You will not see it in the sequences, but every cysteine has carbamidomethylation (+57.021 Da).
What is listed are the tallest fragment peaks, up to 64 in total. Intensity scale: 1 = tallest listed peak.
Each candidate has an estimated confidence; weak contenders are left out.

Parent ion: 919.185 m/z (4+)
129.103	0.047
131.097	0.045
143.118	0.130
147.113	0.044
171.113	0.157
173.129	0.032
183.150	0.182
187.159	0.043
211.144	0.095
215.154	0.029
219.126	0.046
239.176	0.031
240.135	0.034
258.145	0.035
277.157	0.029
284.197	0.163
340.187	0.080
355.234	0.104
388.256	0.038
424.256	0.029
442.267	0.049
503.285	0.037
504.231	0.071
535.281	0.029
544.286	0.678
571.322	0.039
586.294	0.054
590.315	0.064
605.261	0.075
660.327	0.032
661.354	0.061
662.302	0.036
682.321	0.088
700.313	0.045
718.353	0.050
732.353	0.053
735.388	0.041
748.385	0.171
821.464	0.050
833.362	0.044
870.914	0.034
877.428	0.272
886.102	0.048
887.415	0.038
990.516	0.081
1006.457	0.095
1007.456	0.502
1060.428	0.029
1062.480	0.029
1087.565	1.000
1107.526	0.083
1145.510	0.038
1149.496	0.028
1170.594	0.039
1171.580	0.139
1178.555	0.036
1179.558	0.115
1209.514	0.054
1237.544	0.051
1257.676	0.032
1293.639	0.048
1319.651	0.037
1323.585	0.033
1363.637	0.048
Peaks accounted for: nothing assigned
Putative peptide: no confident match
Neutral mass: 3672.711 Da

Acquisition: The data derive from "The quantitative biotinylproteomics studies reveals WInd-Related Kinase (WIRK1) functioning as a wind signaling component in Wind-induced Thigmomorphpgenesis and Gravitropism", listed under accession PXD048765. The origin of the sample is Arabidopsis thaliana. The sample: material: aerial parts; treatment: wind 4 m/s for 5 min; genotype: MKK1-TurboID transgenic. Spectra from Orbitrap Fusion Lumos.